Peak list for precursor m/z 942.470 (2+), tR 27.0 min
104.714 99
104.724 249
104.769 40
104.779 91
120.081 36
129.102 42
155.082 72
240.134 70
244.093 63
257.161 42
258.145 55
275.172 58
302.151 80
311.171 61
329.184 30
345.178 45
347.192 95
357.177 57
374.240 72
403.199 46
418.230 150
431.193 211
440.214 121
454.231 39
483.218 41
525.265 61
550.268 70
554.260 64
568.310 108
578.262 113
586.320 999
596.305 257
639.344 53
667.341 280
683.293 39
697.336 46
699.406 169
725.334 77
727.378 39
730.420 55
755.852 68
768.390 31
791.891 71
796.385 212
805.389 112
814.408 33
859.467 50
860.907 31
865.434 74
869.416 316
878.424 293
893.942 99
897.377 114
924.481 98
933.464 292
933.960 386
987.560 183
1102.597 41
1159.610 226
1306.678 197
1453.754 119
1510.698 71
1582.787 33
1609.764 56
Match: PGFEFFGDKERAEVQK
Posterior probability: 0.99
Molecular formula: C86H126N22O26 | Calculated monoisotopic mass: 1882.9214 Da | Explained intensity: 52% | Bond coverage: 13 of 15 | Source protein: Glutamine--scyllo-inositol transaminase (Celly_3038, F0RDB3) | Residues: 2-17 | Neutral mass: 1882.925 Da
Ions assigned:
ion	m/z
y2 +QK	275.172
y3 +V	374.240
y6 +RAE	730.420
y7 +E	859.467
y8 +K	987.560
y9 +D	1102.597
y10 +G	1159.610
y11 +F	1306.678
y12 +F	1453.754
y12^2+	727.378
y13 +E	1582.787
y13^2+	791.891
y14^2+ +F	865.434
y15^2+ +G	893.942
b2 +PG	155.082
b3 +F	302.151
b4 +E	431.193
b5 +F	578.262
b6 +F	725.334
b8 +GD	897.377
b13	1510.698
b13^2+	755.852
b14 +V	1609.764
b14^2+	805.389
b15^2+ +Q	869.416
y1-H2O	129.102
y2-H2O	257.161
y2-NH3	258.145
b14-H2O^2+	796.385
b15-NH3^2+	860.907
a4	403.199
a5	550.268
a6	697.336
prec-H2O^2+	933.464
prec-NH3^2+	933.960
int EVQ	357.177
F immonium	120.081

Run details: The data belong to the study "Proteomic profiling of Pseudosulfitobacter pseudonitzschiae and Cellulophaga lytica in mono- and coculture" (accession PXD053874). The study's record names Cellulophaga lytica and Pseudosulfitobacter pseudonitzschiae. Experimental condition: material: cells from agar colonies; medium: RMAR agar (1.2% agar). The enzyme used for digestion was trypsin. Instrument: Orbitrap Exploris 480; fragmentation: HCD.